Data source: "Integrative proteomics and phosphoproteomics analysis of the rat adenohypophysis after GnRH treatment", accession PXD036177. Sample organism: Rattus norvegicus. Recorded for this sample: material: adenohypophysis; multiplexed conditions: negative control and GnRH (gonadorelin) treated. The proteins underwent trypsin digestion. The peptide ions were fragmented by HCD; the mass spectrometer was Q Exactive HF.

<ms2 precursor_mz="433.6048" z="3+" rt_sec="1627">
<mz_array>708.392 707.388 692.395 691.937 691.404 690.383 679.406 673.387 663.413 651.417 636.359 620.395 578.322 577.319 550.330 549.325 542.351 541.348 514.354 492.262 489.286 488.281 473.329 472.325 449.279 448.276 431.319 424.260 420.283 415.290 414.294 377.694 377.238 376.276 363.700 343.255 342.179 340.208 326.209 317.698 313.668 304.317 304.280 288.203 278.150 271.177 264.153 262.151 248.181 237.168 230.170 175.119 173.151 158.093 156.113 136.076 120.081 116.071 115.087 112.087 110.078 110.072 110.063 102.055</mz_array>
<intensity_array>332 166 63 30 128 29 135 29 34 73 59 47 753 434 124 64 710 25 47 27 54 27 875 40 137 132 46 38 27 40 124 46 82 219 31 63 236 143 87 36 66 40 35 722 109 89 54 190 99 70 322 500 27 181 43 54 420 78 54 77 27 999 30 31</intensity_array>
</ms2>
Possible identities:
1) [+229.1629]-LAQHFPK[+229.1629] [high, 99%]
Modifications: a TMT 6/10/11-plex tag on the N-terminus and a TMT 6/10/11-plex tag on K7
Share of listed intensity explained: 42%
Cleavages seen: 6 of 6
From protein: Serine/threonine-protein kinase TBK1 (Tbk1, D4A7D3)
Position in protein: 366-372
Taxon: Rattus norvegicus
Observed mass: 1297.793 Da
Order not shown by the fragments: none
Ions assigned: 110.072 Imm-H; 120.081 Imm-F; 230.170 cleaved tag; 237.168 y2++; 340.208 b4++; 343.255 b1; 376.276 y1; 414.294 b2; 473.329 y2; 514.354 a3; 542.351 b3; 620.395 y3; 651.417 a4; 679.406 b4